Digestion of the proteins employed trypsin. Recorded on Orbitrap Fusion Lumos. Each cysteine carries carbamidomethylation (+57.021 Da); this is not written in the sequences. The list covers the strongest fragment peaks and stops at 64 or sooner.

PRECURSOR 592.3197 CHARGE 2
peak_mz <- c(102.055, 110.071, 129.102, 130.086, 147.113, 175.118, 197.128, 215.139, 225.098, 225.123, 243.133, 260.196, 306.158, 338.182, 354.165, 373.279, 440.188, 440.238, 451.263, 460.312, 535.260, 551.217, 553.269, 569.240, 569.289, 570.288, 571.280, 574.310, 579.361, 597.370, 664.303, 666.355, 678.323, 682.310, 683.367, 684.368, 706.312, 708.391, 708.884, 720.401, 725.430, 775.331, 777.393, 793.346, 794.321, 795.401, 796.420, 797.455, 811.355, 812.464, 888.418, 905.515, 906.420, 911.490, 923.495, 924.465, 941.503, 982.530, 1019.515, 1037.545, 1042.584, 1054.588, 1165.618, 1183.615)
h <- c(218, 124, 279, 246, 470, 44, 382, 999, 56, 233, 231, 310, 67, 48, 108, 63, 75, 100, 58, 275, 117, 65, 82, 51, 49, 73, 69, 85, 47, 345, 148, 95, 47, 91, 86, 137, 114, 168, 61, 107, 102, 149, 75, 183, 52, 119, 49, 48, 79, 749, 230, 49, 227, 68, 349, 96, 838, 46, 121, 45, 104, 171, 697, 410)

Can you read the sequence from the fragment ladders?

Taking the precursor at m/z 592.3197 with its charge of 2+, we get a neutral mass of 1182.625 Da.

y series from the C-terminal end, starting value H2O + H+ (19.018):
y1 147.113: +128.095 = K
y2 260.196: +113.083 = L/I
y3 373.279: +113.083 = L/I
y4 460.312: +87.033 = S
y5 597.370: +137.058 = H
y6 725.430: +128.060 = Q
y7 812.464: +87.034 = S
y8 941.503: +129.039 = E
y9 1054.588: +113.085 = L/I
From the last y ion up to MH+: 129.04 = E

Reading from the N-terminal end, the b series starts at a proton (1.007):
b2 243.133: +242.126 = a gap, perhaps E + L/I, or K + N
b(n) 811.355: +568.222 = a gap (residues unknown)
How far from the last b ion to MH+ minus water? 354.27 = a gap (residues unknown)

Spectrum assigned to ELESQHSILK (calc. 1182.624 Da). These steps cannot tell L from I.

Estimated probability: 0.99
Fragment matches: 102.06: a1 | 110.07: imm(H) | 129.10: y1-H2O | 130.09: y1-NH3 | 147.11: y1 | 215.14: a2 | 225.10: int HS | 225.12: b2-H2O | 243.13: b2 | 260.20: y2 | 338.18: int HSI | 354.17: b3-H2O | 373.28: y3 | 440.19: int SQHS | 451.26: int HSIL | 460.31: y4 | 579.36: y5-H2O | 597.37: y5 | 706.31: b6-H2O | 725.43: y6 | 793.35: b7-H2O | 811.36: b7 | 812.46: y7 | 923.50: y8-H2O | 941.50: y8 | 1019.52: b9-H2O | 1054.59: y9